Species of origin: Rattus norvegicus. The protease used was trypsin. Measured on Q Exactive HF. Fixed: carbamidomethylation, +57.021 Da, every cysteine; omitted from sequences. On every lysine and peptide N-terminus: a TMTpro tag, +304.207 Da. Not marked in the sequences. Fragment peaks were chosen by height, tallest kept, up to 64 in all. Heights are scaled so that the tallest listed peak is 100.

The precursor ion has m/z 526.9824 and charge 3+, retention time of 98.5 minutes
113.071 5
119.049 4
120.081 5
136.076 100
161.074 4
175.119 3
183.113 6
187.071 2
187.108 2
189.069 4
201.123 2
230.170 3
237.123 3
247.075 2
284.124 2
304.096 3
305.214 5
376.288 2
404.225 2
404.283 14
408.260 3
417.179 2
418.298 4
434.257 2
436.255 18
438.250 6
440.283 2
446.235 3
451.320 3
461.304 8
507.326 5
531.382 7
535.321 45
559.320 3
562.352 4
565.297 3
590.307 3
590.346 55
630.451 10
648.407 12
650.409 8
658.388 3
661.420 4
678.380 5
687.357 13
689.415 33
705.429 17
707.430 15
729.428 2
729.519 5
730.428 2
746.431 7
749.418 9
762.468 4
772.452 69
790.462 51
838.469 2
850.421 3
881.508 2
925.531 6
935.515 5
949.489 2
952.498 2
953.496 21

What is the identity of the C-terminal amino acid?
Arginine [R].

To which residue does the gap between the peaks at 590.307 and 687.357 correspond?
Observed 97.050, residue mass 97.053, matched to proline (P).

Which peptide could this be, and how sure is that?
LLVVYPWTQR, confident

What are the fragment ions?
imm(Y): 136.076
y1: 175.119
intact tag: 305.214
y3: 404.225
b1: 418.298
b2: 531.382
y4: 590.307
b3: 630.451
y5: 687.357
b4: 729.519
y6: 850.421
y7: 949.489
Likely co-fragmented peptide: EMLAVAVLAAER/3 at m/z 526.31, with y4 446.235, y5 559.320, b2 565.297, y6 658.388, b3 678.380, y7 729.428, b4 749.418